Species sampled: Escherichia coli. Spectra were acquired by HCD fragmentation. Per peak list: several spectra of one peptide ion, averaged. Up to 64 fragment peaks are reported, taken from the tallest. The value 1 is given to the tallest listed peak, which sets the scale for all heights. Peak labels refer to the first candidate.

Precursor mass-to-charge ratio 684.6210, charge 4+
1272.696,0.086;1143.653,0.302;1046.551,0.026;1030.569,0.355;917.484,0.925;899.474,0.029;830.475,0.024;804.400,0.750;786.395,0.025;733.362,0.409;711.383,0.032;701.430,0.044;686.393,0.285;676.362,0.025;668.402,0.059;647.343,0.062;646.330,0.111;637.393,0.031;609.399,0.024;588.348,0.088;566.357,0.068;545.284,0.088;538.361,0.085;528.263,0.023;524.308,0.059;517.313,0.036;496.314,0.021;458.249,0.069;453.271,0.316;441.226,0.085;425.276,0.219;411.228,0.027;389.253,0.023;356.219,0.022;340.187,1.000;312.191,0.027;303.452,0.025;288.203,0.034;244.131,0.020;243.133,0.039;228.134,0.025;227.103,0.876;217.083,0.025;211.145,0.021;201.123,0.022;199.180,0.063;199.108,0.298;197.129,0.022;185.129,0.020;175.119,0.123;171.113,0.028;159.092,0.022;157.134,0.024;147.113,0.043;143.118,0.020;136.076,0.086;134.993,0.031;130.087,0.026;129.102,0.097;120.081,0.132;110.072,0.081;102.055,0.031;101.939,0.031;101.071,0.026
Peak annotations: y1 at 175.119, y3 at 458.249, y4 at 545.284, y5 at 646.330, y6 at 733.362, y7 at 804.400, y8 at 917.484, y9 at 1030.569, y10 at 1143.653, b2 at 228.134, y3-NH3 at 441.226, y7-H2O at 786.395, y8-H2O at 899.474, internal LA-CO at 157.134, internal LA at 185.129, immonium E at 102.055, immonium Y at 136.076, immonium W at 159.092, y5+i at 647.343
Match: INTLYLM[Oxidation]EKNMPKLILASTSPWR
Certainty: tentative
Could also be: INTLYLMEKNM[Oxidation]PKLILASTSPWR, tentative